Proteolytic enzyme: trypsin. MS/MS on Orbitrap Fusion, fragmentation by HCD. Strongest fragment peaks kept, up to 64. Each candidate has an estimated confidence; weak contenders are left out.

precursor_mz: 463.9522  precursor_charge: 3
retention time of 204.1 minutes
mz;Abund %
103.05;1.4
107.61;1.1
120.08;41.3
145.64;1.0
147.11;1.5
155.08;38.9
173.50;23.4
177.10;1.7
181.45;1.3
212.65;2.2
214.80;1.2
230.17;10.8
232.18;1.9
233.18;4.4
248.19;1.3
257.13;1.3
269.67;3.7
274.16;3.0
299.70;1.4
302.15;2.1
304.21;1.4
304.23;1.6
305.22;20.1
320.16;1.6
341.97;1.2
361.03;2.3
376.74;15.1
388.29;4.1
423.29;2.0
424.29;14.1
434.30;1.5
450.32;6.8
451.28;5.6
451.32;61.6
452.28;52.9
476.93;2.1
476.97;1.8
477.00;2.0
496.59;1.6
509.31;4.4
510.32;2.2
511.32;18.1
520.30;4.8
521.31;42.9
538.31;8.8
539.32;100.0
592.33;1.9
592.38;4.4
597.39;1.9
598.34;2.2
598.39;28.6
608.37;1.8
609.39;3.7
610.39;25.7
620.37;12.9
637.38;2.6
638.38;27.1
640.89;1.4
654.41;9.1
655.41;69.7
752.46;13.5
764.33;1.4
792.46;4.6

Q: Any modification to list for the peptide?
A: Yes. To be listed: a TMTpro tag on the N-terminus and a TMTpro tag on K7.

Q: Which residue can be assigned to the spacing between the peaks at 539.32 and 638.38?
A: A difference of 99.06 is observed; it matches valine (V), residue mass 99.07.

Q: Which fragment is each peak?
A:
- 451.32: y1
- 598.39: y2
- 299.70: y2++
- 655.41: y3
- 752.46: y4
- 376.74: y4++
- 452.28: b1
- 539.32: b2
- 638.38: b3
- 792.46: b5
- 434.30: y1-NH3
- 521.31: b2-H2O
- 620.37: b3-H2O
- 424.29: a1
- 511.32: a2
- 610.39: a3
- 155.08: int PG
- 302.15: int PGF
- 120.08: F immonium
- 305.22: intact tag

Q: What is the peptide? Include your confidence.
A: [+304.2071]-FSVPGFK[+304.2071]
Confidence: 99%
Alternative assignments: none found

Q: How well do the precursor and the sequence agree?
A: With a calculated m/z of 463.9510, the error comes to +2.5 ppm.

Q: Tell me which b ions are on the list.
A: b1, b2, b3 and b5.

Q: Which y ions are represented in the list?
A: y1, y2, y3 and y4.

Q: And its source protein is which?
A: AHNAK nucleoprotein (Ahnak, E9Q616), residues 756 to 762.